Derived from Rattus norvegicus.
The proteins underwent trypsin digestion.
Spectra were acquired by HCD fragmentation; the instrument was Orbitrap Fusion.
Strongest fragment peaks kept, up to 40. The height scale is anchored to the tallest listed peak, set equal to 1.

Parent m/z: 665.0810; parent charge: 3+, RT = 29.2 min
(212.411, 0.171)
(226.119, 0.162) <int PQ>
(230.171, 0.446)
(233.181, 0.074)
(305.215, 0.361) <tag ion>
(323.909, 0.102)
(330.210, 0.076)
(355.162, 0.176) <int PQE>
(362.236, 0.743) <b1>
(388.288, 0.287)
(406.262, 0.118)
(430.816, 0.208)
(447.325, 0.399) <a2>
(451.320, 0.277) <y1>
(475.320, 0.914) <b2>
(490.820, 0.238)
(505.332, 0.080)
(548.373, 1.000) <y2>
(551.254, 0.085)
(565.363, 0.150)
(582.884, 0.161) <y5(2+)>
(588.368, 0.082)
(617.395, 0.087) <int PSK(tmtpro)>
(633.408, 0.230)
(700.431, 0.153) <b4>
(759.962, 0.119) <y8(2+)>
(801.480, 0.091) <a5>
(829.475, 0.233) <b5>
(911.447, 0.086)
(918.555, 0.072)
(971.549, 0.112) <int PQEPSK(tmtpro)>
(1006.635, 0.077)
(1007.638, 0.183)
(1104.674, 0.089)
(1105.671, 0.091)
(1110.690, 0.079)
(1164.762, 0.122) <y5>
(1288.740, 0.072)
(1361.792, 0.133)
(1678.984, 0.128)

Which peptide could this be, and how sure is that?
(tmtpro)-GLPQEPSK(tmtpro)PK(tmtpro)
P(correct): 0.99

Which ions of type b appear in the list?
b1, b2, b4 and b5.

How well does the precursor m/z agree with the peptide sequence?
The mass error is +1.1 ppm, as the calculated m/z is 665.0803.

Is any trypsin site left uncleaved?
None present.

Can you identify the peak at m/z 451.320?
You are looking at y1 at m/z 451.320, which corresponds to the last residue (K), charge 1+.